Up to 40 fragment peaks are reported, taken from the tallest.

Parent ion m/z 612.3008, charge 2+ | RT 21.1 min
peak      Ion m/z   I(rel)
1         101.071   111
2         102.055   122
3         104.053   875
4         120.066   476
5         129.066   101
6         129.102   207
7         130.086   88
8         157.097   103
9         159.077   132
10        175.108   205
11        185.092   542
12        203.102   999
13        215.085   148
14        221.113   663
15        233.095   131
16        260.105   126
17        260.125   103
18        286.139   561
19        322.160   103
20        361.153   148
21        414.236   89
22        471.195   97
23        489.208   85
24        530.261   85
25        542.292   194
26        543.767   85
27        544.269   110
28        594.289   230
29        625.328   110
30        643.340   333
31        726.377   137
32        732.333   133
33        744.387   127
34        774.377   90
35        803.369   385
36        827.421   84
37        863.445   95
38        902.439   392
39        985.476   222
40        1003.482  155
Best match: GAMTGAKDAVTTT (prob. 99%)
Monoisotopic mass: 1222.5864 Da
Precursor mass error: +0.6 ppm
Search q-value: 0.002
Measured neutral mass: 1222.587 Da
Peptide ends: one end was not made by the enzyme
Fragment annotation:
101.07  a2
102.06  y1-H2O
104.05  Imm-M
120.07  y1
129.07  b2
159.08  int. TG
203.10  y2-H2O
215.09  int. MT-H2O
221.11  y2
233.10  int. MT
260.11  b3
286.14  int. DAV
322.16  y3
361.15  b4
414.24  int. KDAV
489.21  b6
543.77  b12-H2O++
544.27  b12-H2O++ isotope
732.33  b8
803.37  b9
863.45  y9
902.44  b10
985.48  b11-H2O
1003.48  b11

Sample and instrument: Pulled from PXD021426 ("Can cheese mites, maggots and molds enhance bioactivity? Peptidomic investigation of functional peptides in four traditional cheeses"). The study's record names Bos taurus and Ovis aries. The enzyme used for digestion was trypsin. Instrument used: Q Exactive.